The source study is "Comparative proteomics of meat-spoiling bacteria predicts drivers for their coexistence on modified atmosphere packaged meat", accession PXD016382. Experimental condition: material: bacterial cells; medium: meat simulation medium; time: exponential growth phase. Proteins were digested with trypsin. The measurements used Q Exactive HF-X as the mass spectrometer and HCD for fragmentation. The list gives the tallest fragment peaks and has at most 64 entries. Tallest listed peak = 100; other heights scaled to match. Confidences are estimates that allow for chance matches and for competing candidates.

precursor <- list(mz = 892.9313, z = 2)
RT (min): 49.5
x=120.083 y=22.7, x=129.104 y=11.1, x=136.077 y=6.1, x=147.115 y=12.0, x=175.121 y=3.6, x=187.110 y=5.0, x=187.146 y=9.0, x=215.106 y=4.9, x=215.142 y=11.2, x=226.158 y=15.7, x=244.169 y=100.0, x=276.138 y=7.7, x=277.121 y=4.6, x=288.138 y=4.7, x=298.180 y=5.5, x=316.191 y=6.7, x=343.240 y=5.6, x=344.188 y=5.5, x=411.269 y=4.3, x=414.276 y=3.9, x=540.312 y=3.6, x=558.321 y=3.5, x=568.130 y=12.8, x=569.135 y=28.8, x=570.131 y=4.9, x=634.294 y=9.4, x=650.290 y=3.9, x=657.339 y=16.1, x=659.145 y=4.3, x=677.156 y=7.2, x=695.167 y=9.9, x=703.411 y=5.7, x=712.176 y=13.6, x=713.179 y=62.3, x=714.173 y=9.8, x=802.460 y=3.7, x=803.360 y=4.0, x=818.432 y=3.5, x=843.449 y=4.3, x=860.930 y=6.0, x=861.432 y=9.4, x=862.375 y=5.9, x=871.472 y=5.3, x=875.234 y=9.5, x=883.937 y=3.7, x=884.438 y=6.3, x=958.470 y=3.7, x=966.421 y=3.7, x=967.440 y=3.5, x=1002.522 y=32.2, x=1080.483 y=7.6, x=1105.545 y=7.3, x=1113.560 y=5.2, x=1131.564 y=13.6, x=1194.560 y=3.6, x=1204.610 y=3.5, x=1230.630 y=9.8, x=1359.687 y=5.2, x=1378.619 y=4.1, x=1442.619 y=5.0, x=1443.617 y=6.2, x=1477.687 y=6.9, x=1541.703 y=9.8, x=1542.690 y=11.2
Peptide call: GTFQM(ox)VFDHYEAVPK
Probability: 99%
Mass error: +13.5 ppm; Matched intensity: 40%; Bonds covered: 8 of 14; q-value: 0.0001; Order not shown by the fragments: G1-M5, H9-E11
Peak identities: {"y2+": 244.169, "imm. F": 120.083, "y2-H2O+": 226.158, "y1+": 147.115, "y1-H2O+": 129.104, "b13+": 1541.703, "parent-CH4SO++ isotope": 861.432, "y9+": 1105.545, "b13-CH4SO+": 1477.687, "parent-H2O++ isotope": 884.438, "b12+ isotope": 1443.617, "imm. Y": 136.077, "parent-CH4SO++": 860.930, "y3+": 343.240, "b12+": 1442.619, "b3-H2O+": 288.138, "y7+": 843.449, "b12-CH4SO+": 1378.619, "y4+": 414.276, "y8+": 958.470, "parent-H2O++": 883.937, "y10+": 1204.610}